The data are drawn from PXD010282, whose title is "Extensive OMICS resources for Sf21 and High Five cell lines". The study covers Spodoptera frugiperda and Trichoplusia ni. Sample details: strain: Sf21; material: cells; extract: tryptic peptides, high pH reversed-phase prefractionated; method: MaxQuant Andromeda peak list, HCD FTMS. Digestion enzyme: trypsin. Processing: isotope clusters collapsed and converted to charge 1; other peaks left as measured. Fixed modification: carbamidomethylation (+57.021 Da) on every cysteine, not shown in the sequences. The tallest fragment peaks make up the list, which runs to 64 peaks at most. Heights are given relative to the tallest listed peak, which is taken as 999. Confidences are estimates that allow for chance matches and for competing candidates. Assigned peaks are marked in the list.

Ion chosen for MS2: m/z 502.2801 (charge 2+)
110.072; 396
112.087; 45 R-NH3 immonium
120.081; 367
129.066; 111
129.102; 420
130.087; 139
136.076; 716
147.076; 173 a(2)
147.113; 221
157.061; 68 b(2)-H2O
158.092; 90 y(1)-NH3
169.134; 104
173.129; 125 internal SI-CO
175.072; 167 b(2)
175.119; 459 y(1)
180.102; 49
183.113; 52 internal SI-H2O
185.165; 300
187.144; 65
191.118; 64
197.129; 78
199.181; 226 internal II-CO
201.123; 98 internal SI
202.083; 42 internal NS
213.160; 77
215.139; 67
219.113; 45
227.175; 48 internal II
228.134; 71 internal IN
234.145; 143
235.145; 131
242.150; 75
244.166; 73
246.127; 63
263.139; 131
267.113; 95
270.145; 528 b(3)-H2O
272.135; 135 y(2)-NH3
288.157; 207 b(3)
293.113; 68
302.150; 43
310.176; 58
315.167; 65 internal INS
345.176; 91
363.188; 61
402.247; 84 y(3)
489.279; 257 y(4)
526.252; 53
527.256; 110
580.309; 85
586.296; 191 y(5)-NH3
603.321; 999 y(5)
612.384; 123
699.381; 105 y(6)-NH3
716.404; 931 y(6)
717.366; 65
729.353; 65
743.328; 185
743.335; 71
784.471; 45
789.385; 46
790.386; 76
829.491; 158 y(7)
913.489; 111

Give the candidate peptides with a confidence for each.
SSIINSLNR (0.99)

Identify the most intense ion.
Ion: y(5). m/z: 603.321. Corresponds to the last 5 residues (NSLNR), charge 1+.

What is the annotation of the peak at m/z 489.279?
Identity of m/z 489.279: y(4) - the last 4 residues (SLNR), charge 1+.

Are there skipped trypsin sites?
No, none.

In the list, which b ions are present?
b2 and b3.